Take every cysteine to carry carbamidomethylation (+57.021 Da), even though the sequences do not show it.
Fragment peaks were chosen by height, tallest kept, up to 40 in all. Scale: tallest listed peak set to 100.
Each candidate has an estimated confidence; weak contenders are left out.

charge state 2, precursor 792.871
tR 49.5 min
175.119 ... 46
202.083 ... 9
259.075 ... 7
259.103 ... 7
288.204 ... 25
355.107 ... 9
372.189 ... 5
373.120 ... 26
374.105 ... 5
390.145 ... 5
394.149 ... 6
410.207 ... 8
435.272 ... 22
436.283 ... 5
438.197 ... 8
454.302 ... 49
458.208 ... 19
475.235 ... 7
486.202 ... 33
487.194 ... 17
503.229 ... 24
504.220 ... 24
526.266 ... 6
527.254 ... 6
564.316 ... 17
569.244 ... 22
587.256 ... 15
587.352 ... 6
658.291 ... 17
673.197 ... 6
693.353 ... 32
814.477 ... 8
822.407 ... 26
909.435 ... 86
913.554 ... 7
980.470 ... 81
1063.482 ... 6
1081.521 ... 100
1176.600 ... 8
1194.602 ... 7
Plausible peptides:
1. MGSNLTASEEEFLR as its M+1 isotope: fairly confident
Modified residues: none
Formula: C66H106N18O25S
Intensity explained: 73%
Cleavages seen: 10 of 13
Species: Homo sapiens
Neutral mass: 1583.727 Da (M+1 peak)
Residues whose order the peaks leave open: M1-N4
Peak annotations:
175.119	y1
288.204	y2
435.272	y3
564.316	y4
693.353	y5
822.407	y6
909.435	y7
980.470	y8
1081.521	y9
1194.602	y10
390.145	b4
503.229	b5
1176.600	y10-H2O
373.120	b4-NH3
486.202	b5-NH3
587.256	b6-NH3
658.291	b7-NH3
475.235	a5
202.083	SN internal
259.103	GSN internal
372.189	GSNL internal

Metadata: The sample material stems from Homo sapiens. For digestion, trypsin was used. Which fragmentation method? HCD.